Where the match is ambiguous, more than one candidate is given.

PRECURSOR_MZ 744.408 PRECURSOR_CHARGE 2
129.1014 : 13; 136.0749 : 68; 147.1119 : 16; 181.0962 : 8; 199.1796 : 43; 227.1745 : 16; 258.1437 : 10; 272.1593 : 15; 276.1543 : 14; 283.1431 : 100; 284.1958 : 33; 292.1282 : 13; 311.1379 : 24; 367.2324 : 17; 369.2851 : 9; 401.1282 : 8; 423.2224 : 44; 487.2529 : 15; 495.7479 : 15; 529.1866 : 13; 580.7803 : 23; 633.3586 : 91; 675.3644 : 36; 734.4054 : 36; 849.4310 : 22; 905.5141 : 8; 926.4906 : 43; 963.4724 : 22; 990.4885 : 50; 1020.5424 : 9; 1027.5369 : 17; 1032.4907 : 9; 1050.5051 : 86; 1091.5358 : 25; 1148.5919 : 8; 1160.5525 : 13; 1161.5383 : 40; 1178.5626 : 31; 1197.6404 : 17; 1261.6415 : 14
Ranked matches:
  IIGITPAM[+15.9949]PSGSSLK - 0.90
Modified residues: oxidation on M8
From protein: 1-deoxy-D-xylulose-5-phosphate synthase (dxs, A5FJQ7)
Location: 305-319
Organism: Flavobacterium johnsoniae
Measured neutral mass: 1486.801 Da
Annotated peaks:
ion	m/z
y1-18	129.1014
y1	147.1119
a2	199.1796
b2	227.1745
internal-GIT	272.1593
b3	284.1958
y10^2	495.7479
y7	675.3644
y10-64	926.4906
y10	990.4885
y11-64	1027.5369
y11	1091.5358
y13-64	1197.6404
y13	1261.6415
Another precursor seems to contribute: FYQSNDTPIFEK, 2+, precursor 744.85. Ions: y2 276.1543, b2 311.1379, y3 423.2224, y5 633.3586, y6 734.4054, y7 849.4310, y8 963.4724, y9 1050.5051, y10 1178.5626

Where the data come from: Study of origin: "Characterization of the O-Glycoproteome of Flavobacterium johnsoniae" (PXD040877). Organism of origin: Flavobacterium johnsoniae UW101. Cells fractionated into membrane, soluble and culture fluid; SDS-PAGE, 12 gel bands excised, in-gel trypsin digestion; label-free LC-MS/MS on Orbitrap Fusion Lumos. Recorded for this sample: strain: UW101; extract: SDS-PAGE gel bands, trypsin digest. Proteolysis: trypsin. These spectra were measured on Orbitrap Fusion Lumos.